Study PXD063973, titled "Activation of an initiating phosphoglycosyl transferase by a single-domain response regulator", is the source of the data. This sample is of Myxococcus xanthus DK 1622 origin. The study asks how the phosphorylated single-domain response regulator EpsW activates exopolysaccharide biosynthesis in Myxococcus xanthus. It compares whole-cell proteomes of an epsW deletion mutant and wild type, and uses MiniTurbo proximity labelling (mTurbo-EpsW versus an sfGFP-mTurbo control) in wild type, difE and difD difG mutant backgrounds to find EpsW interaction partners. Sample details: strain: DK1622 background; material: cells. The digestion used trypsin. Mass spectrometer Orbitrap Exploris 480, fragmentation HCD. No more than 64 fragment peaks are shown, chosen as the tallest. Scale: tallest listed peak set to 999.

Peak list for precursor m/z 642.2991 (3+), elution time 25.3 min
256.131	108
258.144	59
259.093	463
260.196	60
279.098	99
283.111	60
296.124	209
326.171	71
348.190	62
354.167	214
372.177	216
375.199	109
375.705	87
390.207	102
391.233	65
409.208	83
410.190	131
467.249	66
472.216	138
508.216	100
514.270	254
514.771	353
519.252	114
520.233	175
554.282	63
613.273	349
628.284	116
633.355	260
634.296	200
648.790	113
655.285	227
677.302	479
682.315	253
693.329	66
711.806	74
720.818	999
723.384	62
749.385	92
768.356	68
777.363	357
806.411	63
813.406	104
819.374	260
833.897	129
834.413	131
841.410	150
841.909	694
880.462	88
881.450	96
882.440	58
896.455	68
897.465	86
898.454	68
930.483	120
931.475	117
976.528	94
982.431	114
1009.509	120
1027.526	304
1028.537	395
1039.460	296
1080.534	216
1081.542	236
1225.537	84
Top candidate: EELLSGAWGYHYEGSAR, probability 99%
Molecular formula: C86H121N23O28 | Matched intensity: 45% | Bonds covered: 12 of 16 | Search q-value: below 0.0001 | Residues whose order the peaks leave open: G14-R17
Peak assignments: internal LSG = 258.144; b(2) = 259.093; b(3)-H2O = 354.167; b(3) = 372.177; y(4) = 390.207; y(7)++ = 410.190; b(4)-H2O = 467.249; y(5) = 519.252; y(9)++ = 520.233; b(5)-H2O = 554.282; y(10)++ = 613.273; y(11)++ = 648.790; y(12)++ = 677.302; y(6) = 682.315; y(13)-H2O++ = 711.806; y(13)++ = 720.818; y(14)++ = 777.363; y(7) = 819.374; y(15)++ = 833.897; y(8) = 982.431; y(9) = 1039.460; y(10) = 1225.537